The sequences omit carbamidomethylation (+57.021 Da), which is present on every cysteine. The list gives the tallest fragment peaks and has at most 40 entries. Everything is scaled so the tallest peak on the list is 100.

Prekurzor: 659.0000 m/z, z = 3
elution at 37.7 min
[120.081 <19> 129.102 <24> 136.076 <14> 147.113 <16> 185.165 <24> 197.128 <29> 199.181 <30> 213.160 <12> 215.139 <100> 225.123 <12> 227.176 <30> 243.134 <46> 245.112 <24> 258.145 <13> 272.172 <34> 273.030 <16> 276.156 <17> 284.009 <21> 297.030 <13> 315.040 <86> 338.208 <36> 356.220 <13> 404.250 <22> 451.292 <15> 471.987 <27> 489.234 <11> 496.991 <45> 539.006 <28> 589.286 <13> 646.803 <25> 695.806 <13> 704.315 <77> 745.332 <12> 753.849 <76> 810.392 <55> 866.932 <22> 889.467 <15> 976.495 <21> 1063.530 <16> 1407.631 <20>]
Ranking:
  EIILVDDNSSNEELKEK, 0.99
Molecular formula: C83H139N21O34; Theoretical neutral mass: 1973.9793 Da; Share of listed intensity explained: 68%; Backbone bonds with an ion: 12 of 16; Precursor neutral mass: 1973.978 Da; Residues the ladder does not order: E1-I2, N11-L14
Peaks accounted for: y1 +K 147.11; y2 +E 276.16; y3 +K 404.25; y7 889.47; y8 +S 976.50; y9 +S 1063.53; y10++ +N 589.29; y11++ +D 646.80; y12 +D 1407.63; y12++ 704.32; y13++ +V 753.85; y14++ +L 810.39; y15++ +I 866.93; b2 +EI 243.13; b3 +I 356.22; y1-H2O 129.10; y2-H2O 258.15; y12-NH3++ 695.81; y13-NH3++ 745.33; b2-H2O 225.12; b3-H2O 338.21; b4-H2O 451.29; a2 215.14; internal LV-CO 185.17; internal II-CO 199.18; internal LV 213.16; internal II 227.18

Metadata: The sample comes from Homo sapiens. Digested with trypsin. Precursors were fragmented using HCD.